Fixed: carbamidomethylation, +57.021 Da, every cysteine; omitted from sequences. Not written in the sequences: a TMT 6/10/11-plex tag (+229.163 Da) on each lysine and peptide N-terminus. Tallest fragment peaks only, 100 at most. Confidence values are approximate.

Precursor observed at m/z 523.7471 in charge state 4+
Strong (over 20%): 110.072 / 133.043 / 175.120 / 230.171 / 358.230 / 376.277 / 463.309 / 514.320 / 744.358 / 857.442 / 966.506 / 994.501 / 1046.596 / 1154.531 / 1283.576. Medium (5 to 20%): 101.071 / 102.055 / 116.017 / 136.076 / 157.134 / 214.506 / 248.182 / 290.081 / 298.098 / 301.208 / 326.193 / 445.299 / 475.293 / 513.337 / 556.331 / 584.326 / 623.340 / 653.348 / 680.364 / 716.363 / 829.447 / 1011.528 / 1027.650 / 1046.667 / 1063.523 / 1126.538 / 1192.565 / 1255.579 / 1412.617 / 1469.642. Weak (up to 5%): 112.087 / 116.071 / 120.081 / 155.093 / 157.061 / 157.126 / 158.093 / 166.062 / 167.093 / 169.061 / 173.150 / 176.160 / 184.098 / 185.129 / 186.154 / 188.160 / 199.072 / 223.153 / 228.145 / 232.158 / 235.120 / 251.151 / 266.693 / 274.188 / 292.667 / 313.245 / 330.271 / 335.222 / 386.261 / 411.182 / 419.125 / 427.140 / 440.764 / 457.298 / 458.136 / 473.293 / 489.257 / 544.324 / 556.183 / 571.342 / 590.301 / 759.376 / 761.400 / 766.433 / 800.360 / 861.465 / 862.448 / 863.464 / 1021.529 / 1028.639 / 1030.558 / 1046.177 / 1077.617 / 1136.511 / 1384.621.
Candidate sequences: {"AGPECLHCEEGCSK": "confident"}
PTMs: only the fixed ones | Elemental formula: C79[13C]8H140N22[15N]2O29S3 | Theoretical neutral mass: 2090.9589 Da | Precursor error: +0.2 ppm | Matched intensity: 68% | Cleavages seen: 12 of 13 | Protein match: NF-X1-type zinc finger protein NFXL1 (NFXL1, Q6ZNB6) | Protein positions: 694-707 | Species: Homo sapiens | Order not shown by the fragments: P3-E4
Annotated peaks: 463.31 (y2); 110.07 (immonium H); 376.28 (y1); 230.17 (intact tag); 358.23 (b2); 133.04 (immonium C(cam)); 994.50 (b7); 857.44 (b6); 744.36 (b5); 966.51 (a7); 1283.58 (b9); 1154.53 (b8); 584.33 (b4); 1126.54 (a8); 102.06 (immonium E); 829.45 (a6); 1255.58 (a9); 301.21 (b1); 1412.62 (b10); 623.34 (y3); 298.10 (int HC); 716.36 (a5); 1469.64 (b11); 290.08 (int EC); 445.30 (y2-H2O); 556.33 (a4); 680.36 (y4); 411.18 (int CLH); 223.15 (y2-H2O++); 1384.62 (a10); 232.16 (y2++); 251.15 (int LH); 419.13 (int CEE); 427.14 (int HCE); 556.18 (int HCEE)

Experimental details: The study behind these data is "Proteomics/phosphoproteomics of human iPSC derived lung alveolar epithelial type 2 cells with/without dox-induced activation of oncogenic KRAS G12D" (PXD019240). Organism(s): Homo sapiens. Experimental condition: strain: iPSC line with NKX2-1 GFP and SFTPC tdTomato reporters; material: iPSC-derived alveolar epithelial type 2 cells; genotype: doxycycline-inducible KRAS G12D in AAVS1; extract: whole proteome; tmt mix: doxycycline vs vehicle. For digestion, trypsin was used. Spectrometer: Q Exactive HF-X. Charge deconvolution was applied to those fragments whose charge was readable.